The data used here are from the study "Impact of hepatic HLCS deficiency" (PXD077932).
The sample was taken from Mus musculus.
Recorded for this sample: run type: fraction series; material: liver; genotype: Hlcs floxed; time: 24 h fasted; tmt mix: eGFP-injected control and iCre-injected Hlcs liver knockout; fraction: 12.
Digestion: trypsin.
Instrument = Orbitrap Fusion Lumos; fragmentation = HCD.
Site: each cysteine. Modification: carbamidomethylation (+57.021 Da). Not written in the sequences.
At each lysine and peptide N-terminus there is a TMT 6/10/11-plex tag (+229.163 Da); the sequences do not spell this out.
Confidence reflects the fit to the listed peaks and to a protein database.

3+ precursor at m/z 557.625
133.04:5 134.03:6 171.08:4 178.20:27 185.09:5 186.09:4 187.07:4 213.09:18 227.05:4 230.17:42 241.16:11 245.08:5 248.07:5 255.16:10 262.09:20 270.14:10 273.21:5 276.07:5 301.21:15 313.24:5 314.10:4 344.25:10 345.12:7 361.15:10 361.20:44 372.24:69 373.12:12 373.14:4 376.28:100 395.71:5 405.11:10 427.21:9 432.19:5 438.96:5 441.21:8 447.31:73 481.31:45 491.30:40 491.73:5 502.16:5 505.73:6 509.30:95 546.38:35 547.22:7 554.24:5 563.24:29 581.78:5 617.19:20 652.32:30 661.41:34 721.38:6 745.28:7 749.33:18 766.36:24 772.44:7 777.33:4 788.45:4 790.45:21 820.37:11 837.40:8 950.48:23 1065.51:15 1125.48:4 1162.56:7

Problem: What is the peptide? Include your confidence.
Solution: AAHPDCEDVAK [0.99]

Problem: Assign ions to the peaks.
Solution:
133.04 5 imm. C(cam)
134.03 6 ?
171.08 4 ?
178.20 27 ?
185.09 5 internal PD-CO
186.09 4 ?
187.07 4 ?
213.09 18 internal PD
227.05 4 ?
230.17 42 whole tag
241.16 11 ?
245.08 5 internal ED
248.07 5 internal DC-CO
255.16 10 b3²⁺
262.09 20 ?
270.14 10 ?
273.21 5 a1
276.07 5 internal DC
301.21 15 b1
313.24 5 ?
314.10 4 ?
344.25 10 a2
345.12 7 ?
361.15 10 ?
361.20 44 b5²⁺
372.24 69 b2
373.12 12 internal PDC
373.14 4 ?
376.28 100 y1
395.71 5 ?
405.11 10 internal DCE
427.21 9 ?
432.19 5 ?
438.96 5 ?
441.21 8 b6²⁺
447.31 73 y2
481.31 45 a3
491.30 40 ?
491.73 5 ?
502.16 5 internal PDCE
505.73 6 b7²⁺
509.30 95 b3
546.38 35 y3
547.22 7 ?
554.24 5 b8-H2O²⁺
563.24 29 b8²⁺
581.78 5 y8²⁺
617.19 20 internal PDCED
652.32 30 ?
661.41 34 y4
721.38 6 b5
745.28 7 ?
749.33 18 ?
766.36 24 ?
772.44 7 y5-H2O
777.33 4 ?
788.45 4 ?
790.45 21 y5
820.37 11 ?
837.40 8 ?
950.48 23 y6
1065.51 15 y7
1125.48 4 b8
1162.56 7 y8

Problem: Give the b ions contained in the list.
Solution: b1, b2, b3, b5, b6, b7 and b8.

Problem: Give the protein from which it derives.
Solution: Armadillo repeat-containing protein 6 (Armc6, Q8BNU0), residues 433 to 443.

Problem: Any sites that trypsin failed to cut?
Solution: It has none.